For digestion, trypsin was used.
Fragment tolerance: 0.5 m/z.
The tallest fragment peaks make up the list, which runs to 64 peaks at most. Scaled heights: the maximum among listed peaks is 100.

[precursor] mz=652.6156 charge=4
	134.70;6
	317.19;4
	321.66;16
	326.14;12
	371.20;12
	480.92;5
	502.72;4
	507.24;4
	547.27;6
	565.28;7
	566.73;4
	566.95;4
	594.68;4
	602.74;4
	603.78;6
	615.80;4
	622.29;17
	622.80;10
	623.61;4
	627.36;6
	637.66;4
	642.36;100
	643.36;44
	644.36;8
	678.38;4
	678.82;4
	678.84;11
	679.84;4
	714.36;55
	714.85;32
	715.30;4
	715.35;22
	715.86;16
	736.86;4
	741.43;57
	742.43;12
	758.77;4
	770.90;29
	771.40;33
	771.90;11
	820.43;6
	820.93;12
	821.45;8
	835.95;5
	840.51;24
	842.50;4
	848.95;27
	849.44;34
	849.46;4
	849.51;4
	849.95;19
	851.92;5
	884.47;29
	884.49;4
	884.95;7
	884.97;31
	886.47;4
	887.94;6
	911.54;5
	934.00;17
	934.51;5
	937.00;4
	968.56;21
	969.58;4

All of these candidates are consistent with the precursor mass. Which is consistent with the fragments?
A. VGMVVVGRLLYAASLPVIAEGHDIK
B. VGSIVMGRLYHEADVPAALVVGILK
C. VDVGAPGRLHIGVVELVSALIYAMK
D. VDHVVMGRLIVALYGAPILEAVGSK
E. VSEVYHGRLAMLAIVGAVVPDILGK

VSEVYHGRLAMLAIVGAVVPDILGK (E). b and y ions matched: 8 for A, 8 for B, 3 for C, 5 for D and 22 for E.

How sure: 0.99
Ions assigned: {"642.36": "y6", "741.43": "y7", "714.36": "b13²⁺", "643.36": "y6+i", "849.44": "b16²⁺", "771.40": "b14²⁺", "884.97": "b17²⁺", "840.51": "y8", "968.56": "y10", "622.29": "b11²⁺", "934.00": "b18²⁺", "321.66": "y6²⁺", "820.93": "b15²⁺", "742.43": "y7+i", "371.20": "y7²⁺", "678.84": "b12²⁺", "821.45": "b24³⁺", "911.54": "y9", "969.58": "y10+i", "317.19": "y3"}